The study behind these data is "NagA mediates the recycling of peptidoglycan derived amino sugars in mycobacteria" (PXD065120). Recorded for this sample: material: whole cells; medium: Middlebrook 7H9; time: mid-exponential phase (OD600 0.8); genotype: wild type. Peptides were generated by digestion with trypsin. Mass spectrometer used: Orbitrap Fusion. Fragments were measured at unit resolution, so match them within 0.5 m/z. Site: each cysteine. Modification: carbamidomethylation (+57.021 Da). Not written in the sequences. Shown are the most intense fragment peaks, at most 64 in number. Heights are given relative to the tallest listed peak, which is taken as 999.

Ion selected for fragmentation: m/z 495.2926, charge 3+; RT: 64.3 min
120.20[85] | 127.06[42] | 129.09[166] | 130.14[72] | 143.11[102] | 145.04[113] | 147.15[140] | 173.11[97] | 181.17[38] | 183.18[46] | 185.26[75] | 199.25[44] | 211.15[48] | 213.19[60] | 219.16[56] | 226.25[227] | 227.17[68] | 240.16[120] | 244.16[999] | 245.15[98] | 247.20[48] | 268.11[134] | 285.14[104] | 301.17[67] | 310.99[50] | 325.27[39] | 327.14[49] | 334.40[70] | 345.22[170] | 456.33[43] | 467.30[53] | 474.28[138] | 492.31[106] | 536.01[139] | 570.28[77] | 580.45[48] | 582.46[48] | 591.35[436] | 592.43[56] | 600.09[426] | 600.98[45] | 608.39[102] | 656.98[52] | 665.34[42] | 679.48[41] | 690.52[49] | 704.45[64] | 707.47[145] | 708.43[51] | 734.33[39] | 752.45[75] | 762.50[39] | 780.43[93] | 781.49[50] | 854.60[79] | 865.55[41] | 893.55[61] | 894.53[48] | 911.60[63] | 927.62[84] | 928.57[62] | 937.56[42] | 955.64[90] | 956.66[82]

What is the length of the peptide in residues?
13 amino acid residues.

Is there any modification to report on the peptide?
None.

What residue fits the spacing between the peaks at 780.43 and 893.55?
The residue mass of leucine or isoleucine (L/I) is 113.08, which matches the gap of 113.12.

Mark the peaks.
y1 +K (147.15); y2 +P (244.16); y3 +T (345.22); y4 +F (492.31); y5 +V (591.35); y6 +I (704.45); y9(2+) +RPL (536.01); y10(2+) +Q (600.09); b2 +DG (173.11); b5 +IQR (570.28); b6(2+) +P (334.40); b7 +L (780.43); b8 +I (893.55); y1-H2O (129.09); y2-H2O (226.25); y4-H2O (474.28); b3-H2O (268.11); a2 (145.04); Imm-F (120.20); y5+i (592.43); b7+i (781.49)

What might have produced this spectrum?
{"DGIQRPLIVFTPK": "very strong, 99%"}

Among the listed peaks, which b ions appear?
b2, b5, b6, b7 and b8.

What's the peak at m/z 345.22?
The signal at m/z 345.22 corresponds to y3, namely the last 3 residues (TPK), charge 1+.